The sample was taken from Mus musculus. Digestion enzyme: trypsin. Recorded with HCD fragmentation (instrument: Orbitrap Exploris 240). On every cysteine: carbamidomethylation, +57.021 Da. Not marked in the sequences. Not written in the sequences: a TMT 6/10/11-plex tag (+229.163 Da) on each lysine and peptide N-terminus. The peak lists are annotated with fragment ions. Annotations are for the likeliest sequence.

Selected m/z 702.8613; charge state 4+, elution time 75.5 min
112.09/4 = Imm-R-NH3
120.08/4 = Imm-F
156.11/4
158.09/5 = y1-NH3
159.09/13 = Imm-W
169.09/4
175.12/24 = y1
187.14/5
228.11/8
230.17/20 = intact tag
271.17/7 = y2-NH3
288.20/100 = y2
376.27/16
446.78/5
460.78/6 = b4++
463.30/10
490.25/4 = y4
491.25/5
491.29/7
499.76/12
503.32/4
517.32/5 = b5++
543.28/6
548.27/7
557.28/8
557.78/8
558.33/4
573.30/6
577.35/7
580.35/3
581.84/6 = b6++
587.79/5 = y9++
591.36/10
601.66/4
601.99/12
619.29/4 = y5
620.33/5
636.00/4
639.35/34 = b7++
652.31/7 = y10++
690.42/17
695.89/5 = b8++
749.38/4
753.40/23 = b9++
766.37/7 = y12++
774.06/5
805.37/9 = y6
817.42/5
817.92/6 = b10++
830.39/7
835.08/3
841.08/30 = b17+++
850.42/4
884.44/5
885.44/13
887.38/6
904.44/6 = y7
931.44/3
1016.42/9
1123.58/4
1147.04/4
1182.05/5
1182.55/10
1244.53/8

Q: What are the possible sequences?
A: GEKFIEDLDENRVWESDIR
Estimated probability: 99%

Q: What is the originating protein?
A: Interleukin-1 receptor accessory protein-like 1 (Il1rapl1, P59823), residues 286 to 304.

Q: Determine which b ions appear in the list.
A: b4, b5, b6, b7, b8, b9, b10 and b17.